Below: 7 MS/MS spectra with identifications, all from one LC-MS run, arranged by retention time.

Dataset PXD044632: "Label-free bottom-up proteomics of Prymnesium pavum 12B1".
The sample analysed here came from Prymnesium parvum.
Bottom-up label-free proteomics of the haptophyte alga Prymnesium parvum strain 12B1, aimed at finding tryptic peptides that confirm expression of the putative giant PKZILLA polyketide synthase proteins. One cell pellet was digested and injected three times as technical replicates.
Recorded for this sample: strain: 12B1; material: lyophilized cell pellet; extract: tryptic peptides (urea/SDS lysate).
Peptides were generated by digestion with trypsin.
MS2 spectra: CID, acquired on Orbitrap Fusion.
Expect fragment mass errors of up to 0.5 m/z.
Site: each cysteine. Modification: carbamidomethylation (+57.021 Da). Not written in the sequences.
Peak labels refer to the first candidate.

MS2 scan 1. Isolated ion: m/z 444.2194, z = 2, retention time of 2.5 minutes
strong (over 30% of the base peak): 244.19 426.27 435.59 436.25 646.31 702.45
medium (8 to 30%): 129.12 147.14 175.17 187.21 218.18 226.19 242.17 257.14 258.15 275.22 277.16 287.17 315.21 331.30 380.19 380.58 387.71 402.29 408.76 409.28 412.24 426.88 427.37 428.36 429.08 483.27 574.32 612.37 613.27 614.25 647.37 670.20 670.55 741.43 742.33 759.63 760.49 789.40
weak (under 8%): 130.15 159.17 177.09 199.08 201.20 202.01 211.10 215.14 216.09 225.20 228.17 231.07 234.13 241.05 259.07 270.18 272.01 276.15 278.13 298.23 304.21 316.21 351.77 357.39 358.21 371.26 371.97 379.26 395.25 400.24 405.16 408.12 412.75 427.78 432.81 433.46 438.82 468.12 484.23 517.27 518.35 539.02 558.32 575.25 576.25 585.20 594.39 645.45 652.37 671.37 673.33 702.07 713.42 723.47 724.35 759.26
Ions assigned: 147.14 [y1], 275.22 [y2], 412.24 [y3], 483.27 [y4], 242.17 [y4^2], 612.37 [y5], 380.19 [y6^2], 408.76 [y7^2], 129.12 [b2], 405.16 [b4], 613.27 [b6], 257.14 [y2-18], 395.25 [y3-17], 594.39 [y5-18], 724.35 [b7-17], 258.15 [b3-18 or y2-17], 741.43 [b7 or y6-18], 435.59 [precursor-18^2], 484.23 [y4 isotope], 614.25 [b6 isotope]
Peptide: AGFEAHQK [0.99]
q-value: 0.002
Order not fixed by the main ion series: none

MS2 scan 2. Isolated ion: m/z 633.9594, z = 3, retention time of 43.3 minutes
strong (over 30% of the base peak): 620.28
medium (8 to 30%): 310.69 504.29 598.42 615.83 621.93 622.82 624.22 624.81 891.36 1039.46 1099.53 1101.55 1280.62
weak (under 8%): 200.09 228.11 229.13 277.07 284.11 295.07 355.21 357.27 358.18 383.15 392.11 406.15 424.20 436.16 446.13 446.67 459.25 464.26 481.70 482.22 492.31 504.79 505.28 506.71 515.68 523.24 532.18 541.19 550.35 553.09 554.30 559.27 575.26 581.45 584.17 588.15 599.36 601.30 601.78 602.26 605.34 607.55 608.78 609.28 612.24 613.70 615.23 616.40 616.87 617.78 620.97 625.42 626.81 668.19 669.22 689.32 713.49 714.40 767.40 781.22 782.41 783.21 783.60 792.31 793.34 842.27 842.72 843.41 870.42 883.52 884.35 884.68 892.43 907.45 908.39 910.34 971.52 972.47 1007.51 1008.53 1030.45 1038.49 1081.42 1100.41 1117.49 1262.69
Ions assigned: 436.16 [y4], 620.28 [y6], 310.69 [y6^2], 870.42 [y8], 615.83 [y12^2], 1030.45 [b10], 1117.49 [b11], 1280.62 [b12], 1099.53 [b11-18], 1100.41 [b11-18 isotope]
Peptide: ELLKGETDGSSYPSGGM[+15.9949]R [0.90]
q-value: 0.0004
Order not fixed by the main ion series: E1-E6, T7-S10, P13-S14, G15-R18

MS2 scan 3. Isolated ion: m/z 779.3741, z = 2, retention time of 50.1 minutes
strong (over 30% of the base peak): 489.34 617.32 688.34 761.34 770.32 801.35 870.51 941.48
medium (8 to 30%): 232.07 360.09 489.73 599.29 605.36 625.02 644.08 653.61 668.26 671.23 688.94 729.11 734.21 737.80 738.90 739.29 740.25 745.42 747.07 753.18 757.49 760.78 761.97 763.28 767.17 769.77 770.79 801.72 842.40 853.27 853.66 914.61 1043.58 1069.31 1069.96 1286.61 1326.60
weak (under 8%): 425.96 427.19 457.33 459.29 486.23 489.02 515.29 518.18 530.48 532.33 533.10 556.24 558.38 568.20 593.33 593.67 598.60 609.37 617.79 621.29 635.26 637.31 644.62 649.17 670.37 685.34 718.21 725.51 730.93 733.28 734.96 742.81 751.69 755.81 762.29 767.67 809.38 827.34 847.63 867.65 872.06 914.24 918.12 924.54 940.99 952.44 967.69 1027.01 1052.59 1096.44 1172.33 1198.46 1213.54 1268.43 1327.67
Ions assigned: 232.07 [y2], 360.09 [y3], 489.34 [y4], 617.32 [y5], 688.34 [y6], 801.35 [y7], 914.61 [y8], 1043.58 [y9], 1286.61 [y11], 515.29 [b5], 757.49 [b7], 870.51 [b8], 941.48 [b9], 1198.46 [b11], 1326.60 [b12], 599.29 [y5-18], 670.37 [y6-18], 671.23 [y6-17], 739.29 [b7-18], 740.25 [b7-17], 853.27 [b8-17], 924.54 [b9-17], 1052.59 [b10-17], 842.40 [a8], 644.08 [b6 or y11^2], 770.32 [precursor-18^2], 1327.67 [b12 isotope]
Peptide: AAENEELLAQEQGR [0.99]
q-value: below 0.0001
Order not fixed by the main ion series: A1-E3, N4-E5, G13-R14

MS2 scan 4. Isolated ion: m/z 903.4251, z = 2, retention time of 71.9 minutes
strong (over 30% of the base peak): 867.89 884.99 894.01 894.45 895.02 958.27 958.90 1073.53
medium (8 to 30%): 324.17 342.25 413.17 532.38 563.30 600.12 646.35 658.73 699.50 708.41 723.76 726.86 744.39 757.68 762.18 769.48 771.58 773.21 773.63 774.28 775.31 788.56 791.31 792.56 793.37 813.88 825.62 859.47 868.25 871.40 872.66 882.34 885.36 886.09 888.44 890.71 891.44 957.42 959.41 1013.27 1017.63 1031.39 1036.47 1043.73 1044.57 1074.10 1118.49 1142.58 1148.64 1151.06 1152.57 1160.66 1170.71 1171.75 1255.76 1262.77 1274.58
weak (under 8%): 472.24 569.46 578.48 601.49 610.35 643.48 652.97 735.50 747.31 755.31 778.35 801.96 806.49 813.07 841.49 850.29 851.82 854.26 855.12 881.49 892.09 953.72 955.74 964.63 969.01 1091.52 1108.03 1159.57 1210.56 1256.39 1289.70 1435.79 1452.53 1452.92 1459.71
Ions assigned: 532.38 [y5], 646.35 [y6], 775.31 [y7], 888.44 [y8], 1017.63 [y9], 1118.49 [y10], 867.89 [y16^2], 1031.39 [b10], 1160.66 [b11], 1274.58 [b12], 1459.71 [b14], 871.40 [y8-17], 1142.58 [b11-18], 1256.39 [b12-18], 894.45 [precursor-18^2]
Peptide: ADTSAELTELENGQTAR [0.99]
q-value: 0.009
Order not fixed by the main ion series: D2-L7, G13-Q14, T15-R17

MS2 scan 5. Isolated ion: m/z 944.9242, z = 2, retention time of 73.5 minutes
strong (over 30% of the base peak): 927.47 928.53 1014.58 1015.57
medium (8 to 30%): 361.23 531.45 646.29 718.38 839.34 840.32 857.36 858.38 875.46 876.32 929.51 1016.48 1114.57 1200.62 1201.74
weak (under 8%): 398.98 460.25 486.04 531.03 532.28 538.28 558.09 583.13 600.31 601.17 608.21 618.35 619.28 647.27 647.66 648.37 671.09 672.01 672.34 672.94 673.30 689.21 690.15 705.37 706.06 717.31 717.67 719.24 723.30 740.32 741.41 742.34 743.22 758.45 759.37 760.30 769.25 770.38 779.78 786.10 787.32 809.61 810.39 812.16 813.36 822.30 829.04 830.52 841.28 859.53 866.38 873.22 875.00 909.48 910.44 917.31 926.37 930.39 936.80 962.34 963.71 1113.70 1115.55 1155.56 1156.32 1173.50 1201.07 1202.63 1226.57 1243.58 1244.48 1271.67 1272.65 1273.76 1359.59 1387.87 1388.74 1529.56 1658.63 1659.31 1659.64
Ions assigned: 361.23 [y3], 531.45 [y5], 646.29 [y6], 717.31 [y7], 830.52 [y8], 927.47 [y9], 1014.58 [y10], 1113.70 [y11], 1200.62 [y12], 1271.67 [y13], 618.35 [b6], 689.21 [b7], 875.46 [b9], 962.34 [b10], 1243.58 [b13], 909.48 [y9-18], 910.44 [y9-17], 857.36 [b9-18], 858.38 [b9-17], 1155.56 [b12-17], 1226.57 [b13-17], 647.27 [y6 isotope], 690.15 [b7 isotope], 859.53 [b9-17 isotope], 876.32 [b9 isotope], 928.53 [y9 isotope], 1272.65 [y13 isotope]
Peptide: SADDNDASVSPLADGIEGR [0.99]
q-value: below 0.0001
Order not fixed by the main ion series: S1-D6, G15-I16, E17-R19

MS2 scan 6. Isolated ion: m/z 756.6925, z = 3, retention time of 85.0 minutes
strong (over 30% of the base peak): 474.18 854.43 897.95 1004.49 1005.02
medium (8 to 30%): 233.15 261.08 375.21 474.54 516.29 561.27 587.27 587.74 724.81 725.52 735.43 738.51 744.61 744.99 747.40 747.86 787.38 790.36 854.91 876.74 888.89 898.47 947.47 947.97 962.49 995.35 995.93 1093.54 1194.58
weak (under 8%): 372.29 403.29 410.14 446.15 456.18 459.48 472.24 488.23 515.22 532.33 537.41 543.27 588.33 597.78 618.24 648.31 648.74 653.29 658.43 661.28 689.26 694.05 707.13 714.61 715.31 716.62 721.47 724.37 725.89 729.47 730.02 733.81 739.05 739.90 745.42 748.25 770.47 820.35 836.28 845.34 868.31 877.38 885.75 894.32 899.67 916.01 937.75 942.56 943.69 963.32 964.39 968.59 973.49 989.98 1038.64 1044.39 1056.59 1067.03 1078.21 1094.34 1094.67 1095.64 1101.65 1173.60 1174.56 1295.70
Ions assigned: 516.29 [y6], 587.27 [y7], 658.43 [y8], 787.38 [y9], 1194.58 [y12], 597.78 [y12^2], 1295.70 [y13], 648.31 [y13^2], 790.36 [y15^2], 854.43 [y17^2], 897.95 [y18^2], 947.47 [y19^2], 1004.49 [y20^2], 261.08 [b2], 375.21 [b3], 474.18 [b4], 561.27 [b5], 618.24 [b6], 689.26 [b7], 973.49 [b9], 876.74 [b16^2], 888.89 [y18-18^2], 456.18 [b4-18], 543.27 [b5-18], 233.15 [a2], 995.93 [y20-17^2 or y20-18^2]
Peptide: M[+15.9949]LNVSGAFHTPYM[+15.9949]EAAGAALGK [0.99]
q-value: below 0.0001
Order not fixed by the main ion series: M1-L2, F8-H9, P11-M13, G17-K22

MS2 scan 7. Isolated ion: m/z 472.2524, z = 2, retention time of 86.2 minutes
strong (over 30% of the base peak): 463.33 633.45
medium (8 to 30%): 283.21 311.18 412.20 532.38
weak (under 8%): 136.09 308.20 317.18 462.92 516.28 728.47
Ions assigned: 532.38 [y4], 633.45 [y5], 311.18 [b2], 412.20 [b3], 308.20 [y5-18^2], 283.21 [a2], 463.33 [precursor-18^2]
Peptide: YFTPLFR [0.90]
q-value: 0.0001
Order not fixed by the main ion series: Y1-F2, P4-R7